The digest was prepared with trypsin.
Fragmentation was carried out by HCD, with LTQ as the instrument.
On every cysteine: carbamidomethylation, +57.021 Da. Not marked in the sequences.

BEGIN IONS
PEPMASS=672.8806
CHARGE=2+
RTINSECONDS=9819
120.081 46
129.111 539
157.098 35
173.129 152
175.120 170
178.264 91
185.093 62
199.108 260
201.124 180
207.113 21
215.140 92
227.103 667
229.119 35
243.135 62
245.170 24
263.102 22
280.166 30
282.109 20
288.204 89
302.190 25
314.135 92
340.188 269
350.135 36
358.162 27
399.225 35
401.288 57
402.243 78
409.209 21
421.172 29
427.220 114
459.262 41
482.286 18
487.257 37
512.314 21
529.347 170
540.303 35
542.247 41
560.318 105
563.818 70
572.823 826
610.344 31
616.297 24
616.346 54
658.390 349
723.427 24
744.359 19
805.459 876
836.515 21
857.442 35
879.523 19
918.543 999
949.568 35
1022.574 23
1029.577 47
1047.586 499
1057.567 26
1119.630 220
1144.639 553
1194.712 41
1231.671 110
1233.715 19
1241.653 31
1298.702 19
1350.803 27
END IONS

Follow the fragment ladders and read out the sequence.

A neutral mass of 1343.747 Da follows from the precursor at m/z 672.8806 with charge 2+.

Stepping through the y ions from the C-terminus, beginning from water plus a proton (19.018):
y1 175.120: +156.102 = R
y2 288.204: +113.084 = L/I
y3 401.288: +113.084 = L/I
y4 529.347: +128.059 = Q
y5 658.390: +129.043 = E
y6 805.459: +147.069 = F
y7 918.543: +113.084 = L/I
y8 1047.586: +129.043 = E
y9 1144.639: +97.053 = P
y10 1231.671: +87.032 = S
Beyond the last y ion, up to the whole peptide (MH+): 113.08 = L/I

b ions: N-terminus first, starting mass one proton (1.007):
b2 201.124: +200.117 = a mass that would fit L/I + S, or T + V
b4 427.220: +226.096 = a mass that would fit E + P
b5 540.303: +113.083 = L/I
b 1057.567: +517.264 = residues not identified by this step
From the last b ion to the whole peptide (MH+, less water): 269.18 = a mass that would fit L/I + R

Match = ISPELFEQLIR, mass (calc.) = 1343.745 Da. The ladders do not distinguish L from I.

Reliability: 0.99
Fragment ions: y(1) +R (175.120), y(2) +I (288.204), y(3) +L (401.288), y(4) +Q (529.347), y(5) +E (658.390), y(6) +F (805.459), y(7) +L (918.543), y(8) +E (1047.586), y(9) +P (1144.639), y(9)²⁺ (572.823), y(10) +S (1231.671), b(2) +IS (201.124), b(4) +PE (427.220), b(5) +L (540.303), b(9) (1057.567), y(8)-H2O (1029.577), y(9)-H2O²⁺ (563.818), b(3)-H2O (280.166), b(4)-H2O (409.209), a(2) (173.129), a(4) (399.225), int. SP-CO (157.098), int. SP (185.093), int. PE-CO (199.108), int. PE (227.103), int. SPE (314.135), int. PEL (340.188), int. PELF (487.257), int. PELFE (616.297), int. PELFEQ (744.359), imm F (120.081)
Looks chimeric with: LEDPSLEIPADLLQHVAR (3+, m/z 672.70): b(2) (243.135), b(3) (358.162), y(4) (482.286), b(5) (542.247), y(5) (610.344), y(6) (723.427), y(7) (836.515), y(9) (1022.574), y(10) (1119.630)